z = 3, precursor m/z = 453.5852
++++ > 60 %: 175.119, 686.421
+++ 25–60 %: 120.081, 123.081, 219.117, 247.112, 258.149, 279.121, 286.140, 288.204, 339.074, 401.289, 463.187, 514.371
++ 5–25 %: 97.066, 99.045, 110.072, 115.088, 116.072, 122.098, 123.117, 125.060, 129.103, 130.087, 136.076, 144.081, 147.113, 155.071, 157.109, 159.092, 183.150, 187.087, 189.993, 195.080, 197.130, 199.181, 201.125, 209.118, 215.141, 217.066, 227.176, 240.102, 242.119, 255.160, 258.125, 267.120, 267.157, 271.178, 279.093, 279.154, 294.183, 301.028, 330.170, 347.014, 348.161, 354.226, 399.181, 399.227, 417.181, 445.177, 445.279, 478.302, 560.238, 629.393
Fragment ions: y1 +R = 175.119; y2 +I = 288.204; y3 +L = 401.289; y4 +L = 514.371; y5 +D = 629.393; y6 +G = 686.421; b2 +M(+15.99)V = 247.112; b3 +T = 348.161; b4 +D = 463.187; b5 +P = 560.238; y1-H2O = 157.109; y2-NH3 = 271.178; b4-H2O = 445.177; a2 = 219.117; int. IGD = 286.140; int. IGDL = 399.227
Putative IDs:
- M(+15.99)VTDPIGDLLIR, probability 0.99
Calculated mass: 1357.7275 Da
Explained intensity: 43%
Bond coverage: 10 of 11
Protein: Small ribosomal subunit protein uS8 (rpsH, A0A0K2G9M0)
Neutral mass: 1357.734 Da

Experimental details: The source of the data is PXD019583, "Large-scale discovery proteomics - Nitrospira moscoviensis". The sample under study is from Nitrospira moscoviensis. Conditions of this sample: strain: M-1; genome: NZ_CP011801.1; material: cells; medium: NOB mineral salts medium with nitrite; setting: membrane bioreactor, steady state; extract: membrane protein fraction (DDM solubilised). Proteins were proteolysed with trypsin. Mass spectrometer used: Q Exactive.